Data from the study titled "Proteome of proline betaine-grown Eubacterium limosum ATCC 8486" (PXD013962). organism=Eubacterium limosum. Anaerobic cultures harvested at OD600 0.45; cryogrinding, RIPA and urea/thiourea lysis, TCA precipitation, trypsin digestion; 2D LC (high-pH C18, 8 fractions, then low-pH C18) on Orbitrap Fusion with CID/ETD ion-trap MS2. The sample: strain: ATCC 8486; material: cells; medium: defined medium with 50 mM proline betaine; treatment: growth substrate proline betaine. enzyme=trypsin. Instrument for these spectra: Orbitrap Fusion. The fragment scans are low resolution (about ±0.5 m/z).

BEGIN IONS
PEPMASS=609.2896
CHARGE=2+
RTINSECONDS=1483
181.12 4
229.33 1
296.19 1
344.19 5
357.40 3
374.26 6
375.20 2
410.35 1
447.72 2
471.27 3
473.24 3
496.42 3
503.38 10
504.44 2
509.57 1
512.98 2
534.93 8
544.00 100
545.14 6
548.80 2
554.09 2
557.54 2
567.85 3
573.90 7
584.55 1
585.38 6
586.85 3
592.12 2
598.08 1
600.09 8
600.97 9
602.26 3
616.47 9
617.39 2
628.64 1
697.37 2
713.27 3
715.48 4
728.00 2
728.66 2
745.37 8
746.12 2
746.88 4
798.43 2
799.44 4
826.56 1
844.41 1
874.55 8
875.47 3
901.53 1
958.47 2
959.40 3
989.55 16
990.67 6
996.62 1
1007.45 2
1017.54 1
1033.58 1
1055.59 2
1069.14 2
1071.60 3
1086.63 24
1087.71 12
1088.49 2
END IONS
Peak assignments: b3 (344.19); y3 (374.26); b4 (473.24); y4 (503.38); y4 isotope (504.44); y9²⁺ (544.00); b5 (602.26); y5 (616.47); y5 isotope (617.39); b6-H2O (697.37); b6 (715.48); y6 (745.37); b7 (844.41); y7 (874.55); y7 isotope (875.47); b8 (958.47); y8 (989.55); y8 isotope (990.67); b9 (1071.60); y9 (1086.63); y9 isotope (1087.71)
Possible identities: {"MPDEELENIK": "very high, 99%"}
Mass error: +0.1 ppm
Backbone bonds with an ion: 9 of 9
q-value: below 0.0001
From protein: Acyl carrier protein (acpP, A0AAC9QW15)
Protein's organism: Eubacterium limosum
Observed mass: 1216.565 Da
Order not fixed by the main ion series: none